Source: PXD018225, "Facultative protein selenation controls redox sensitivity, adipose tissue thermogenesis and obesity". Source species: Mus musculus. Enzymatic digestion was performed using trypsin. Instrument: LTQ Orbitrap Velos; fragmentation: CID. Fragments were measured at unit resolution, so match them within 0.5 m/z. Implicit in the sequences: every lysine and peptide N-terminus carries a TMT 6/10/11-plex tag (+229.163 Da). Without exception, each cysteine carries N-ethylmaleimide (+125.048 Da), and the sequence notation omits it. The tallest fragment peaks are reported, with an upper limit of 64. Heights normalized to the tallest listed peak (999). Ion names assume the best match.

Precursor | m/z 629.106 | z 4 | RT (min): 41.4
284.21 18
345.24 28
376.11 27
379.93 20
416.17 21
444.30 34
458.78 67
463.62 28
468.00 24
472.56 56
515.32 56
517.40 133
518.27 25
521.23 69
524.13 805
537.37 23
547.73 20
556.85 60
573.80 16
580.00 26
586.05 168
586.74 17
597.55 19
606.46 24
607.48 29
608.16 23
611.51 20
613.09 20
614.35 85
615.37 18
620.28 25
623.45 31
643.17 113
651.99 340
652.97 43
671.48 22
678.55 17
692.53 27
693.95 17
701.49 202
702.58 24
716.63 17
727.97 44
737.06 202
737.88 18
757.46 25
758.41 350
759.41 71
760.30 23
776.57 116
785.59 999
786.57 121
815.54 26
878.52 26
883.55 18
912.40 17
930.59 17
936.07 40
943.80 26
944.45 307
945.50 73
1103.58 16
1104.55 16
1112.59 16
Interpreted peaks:
515.32 → b3
517.40 → y9^2
524.13 → y15^3
586.05 → y16^3
614.35 → y11-18^2
623.45 → y11^2
643.17 → b4 or y12-18^2
651.99 → y12^2
701.49 → y13^2
737.06 → y14^2
758.41 → b5
759.41 → b5 iso1
776.57 → b13^2 or y15-18^2
785.59 → y15^2
878.52 → y16^2
936.07 → y17^2
944.45 → b6
Potential peptides:
- VSVQDWPAVGPDARPLPARPR: confident
Modifications: only the fixed ones
Molecular formula: C110[13C]4H182N33[15N]O30
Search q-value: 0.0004
Organism: Mus musculus